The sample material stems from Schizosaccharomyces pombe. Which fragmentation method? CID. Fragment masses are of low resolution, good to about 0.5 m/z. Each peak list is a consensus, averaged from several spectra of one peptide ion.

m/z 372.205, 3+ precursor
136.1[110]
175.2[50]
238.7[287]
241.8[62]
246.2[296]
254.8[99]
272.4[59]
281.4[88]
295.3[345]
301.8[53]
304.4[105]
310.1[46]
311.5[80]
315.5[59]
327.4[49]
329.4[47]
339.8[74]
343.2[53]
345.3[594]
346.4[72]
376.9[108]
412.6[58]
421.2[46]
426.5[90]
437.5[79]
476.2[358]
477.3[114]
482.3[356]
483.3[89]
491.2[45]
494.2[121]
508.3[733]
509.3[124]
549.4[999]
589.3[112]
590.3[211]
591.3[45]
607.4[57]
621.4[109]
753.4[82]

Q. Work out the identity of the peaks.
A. 175.2 [y1+] | 246.2 [y2+] | 345.3 [y3+] | 508.3 [y4+] | 254.8 [y4++] | 621.4 [y5+] | 311.5 [y5++] | 437.5 [y7++] | 607.4 [b5+] | 304.4 [b5++] | 476.2 [b4-H2O+] | 238.7 [b4-H2O++] | 589.3 [b5-H2O+] | 590.3 [b5-NH3+] | 295.3 [b5-H2O++] | 753.4 [b6-NH3+] | 376.9 [b6-H2O++] | 494.2 [b4+ or y8++] | 136.1 [imm. Y] | 477.3 [b4-H2O+ 13C] | 509.3 [y4+ 13C] | 591.3 [b5-NH3+ 13C]

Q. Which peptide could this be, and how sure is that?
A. QIHDIYVAR
Chance of being right: 99%

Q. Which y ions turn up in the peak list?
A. y1, y2, y3, y4, y5 and y7.